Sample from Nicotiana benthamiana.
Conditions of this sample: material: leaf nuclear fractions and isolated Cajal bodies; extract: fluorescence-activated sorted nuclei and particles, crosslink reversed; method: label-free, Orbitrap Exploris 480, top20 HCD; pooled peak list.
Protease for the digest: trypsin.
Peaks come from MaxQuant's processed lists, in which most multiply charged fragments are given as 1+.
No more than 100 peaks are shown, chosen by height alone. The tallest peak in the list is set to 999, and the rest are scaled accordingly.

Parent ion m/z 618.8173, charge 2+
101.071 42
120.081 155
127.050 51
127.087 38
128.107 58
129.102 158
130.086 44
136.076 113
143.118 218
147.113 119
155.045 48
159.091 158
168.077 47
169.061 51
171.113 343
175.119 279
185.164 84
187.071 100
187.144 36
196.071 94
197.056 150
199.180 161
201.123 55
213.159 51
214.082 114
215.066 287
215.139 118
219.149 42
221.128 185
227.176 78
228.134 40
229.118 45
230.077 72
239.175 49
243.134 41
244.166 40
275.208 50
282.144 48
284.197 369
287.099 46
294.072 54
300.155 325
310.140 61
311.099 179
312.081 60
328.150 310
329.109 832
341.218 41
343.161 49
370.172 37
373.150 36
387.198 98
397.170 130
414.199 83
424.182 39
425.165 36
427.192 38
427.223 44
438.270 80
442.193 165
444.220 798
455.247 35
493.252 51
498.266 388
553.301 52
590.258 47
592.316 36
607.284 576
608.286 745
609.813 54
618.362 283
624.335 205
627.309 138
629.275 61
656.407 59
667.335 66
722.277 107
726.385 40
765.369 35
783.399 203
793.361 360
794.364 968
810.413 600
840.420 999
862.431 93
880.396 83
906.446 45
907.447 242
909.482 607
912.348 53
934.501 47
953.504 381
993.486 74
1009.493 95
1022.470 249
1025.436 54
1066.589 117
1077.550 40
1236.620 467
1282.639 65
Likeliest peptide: unknown